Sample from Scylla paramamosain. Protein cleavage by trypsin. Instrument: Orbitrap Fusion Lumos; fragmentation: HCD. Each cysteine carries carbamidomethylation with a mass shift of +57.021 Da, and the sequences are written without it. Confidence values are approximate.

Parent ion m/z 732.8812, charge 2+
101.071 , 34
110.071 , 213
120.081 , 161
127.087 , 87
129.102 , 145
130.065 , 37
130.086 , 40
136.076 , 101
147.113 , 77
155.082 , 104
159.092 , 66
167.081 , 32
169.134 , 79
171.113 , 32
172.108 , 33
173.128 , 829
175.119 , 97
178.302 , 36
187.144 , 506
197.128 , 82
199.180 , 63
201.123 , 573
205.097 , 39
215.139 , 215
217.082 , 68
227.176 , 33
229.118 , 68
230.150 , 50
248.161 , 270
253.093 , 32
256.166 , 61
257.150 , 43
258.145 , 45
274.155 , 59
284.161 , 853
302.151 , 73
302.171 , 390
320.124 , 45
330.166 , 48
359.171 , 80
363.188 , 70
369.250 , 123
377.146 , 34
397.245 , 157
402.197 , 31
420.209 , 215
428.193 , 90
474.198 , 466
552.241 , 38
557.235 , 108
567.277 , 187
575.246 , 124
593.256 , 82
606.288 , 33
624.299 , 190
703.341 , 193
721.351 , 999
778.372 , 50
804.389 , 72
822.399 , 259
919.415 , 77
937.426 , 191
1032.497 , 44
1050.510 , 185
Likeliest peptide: SLTIIDTPGFGDTK (almost certain, 99%)
Precursor mass error: -2.0 ppm; Precursor neutral mass: 1463.748 Da; Residues whose order the peaks leave open: S1-L2
Identified fragments: [(120.081, "immonium F"), (127.087, "int PG-CO"), (129.102, "y1-H2O"), (130.086, "y1-NH3"), (147.113, "y1"), (155.082, "int PG"), (173.128, "a2"), (187.144, "int LT-CO"), (197.128, "int LT-H2O"), (199.180, "int II-CO"), (201.123, "b2"), (205.097, "int GF"), (215.139, "int LT"), (217.082, "int DT"), (227.176, "int II"), (229.118, "int ID"), (230.150, "y2-H2O"), (248.161, "y2"), (284.161, "b3-H2O"), (302.151, "int PGF"), (302.171, "b3"), (320.124, "int FGD"), (330.166, "int IDT"), (359.171, "int PGFG"), (363.188, "y3"), (377.146, "int GFGD"), (397.245, "b4-H2O"), (402.197, "y4-H2O"), (420.209, "y4"), (474.198, "int PGFGD"), (567.277, "y5"), (575.246, "int PGFGDT"), (606.288, "y6-H2O"), (624.299, "y6"), (703.341, "y7-H2O"), (721.351, "y7"), (804.389, "y8-H2O"), (822.399, "y8"), (919.415, "y9-H2O"), (937.426, "y9"), (1032.497, "y10-H2O"), (1050.510, "y10")]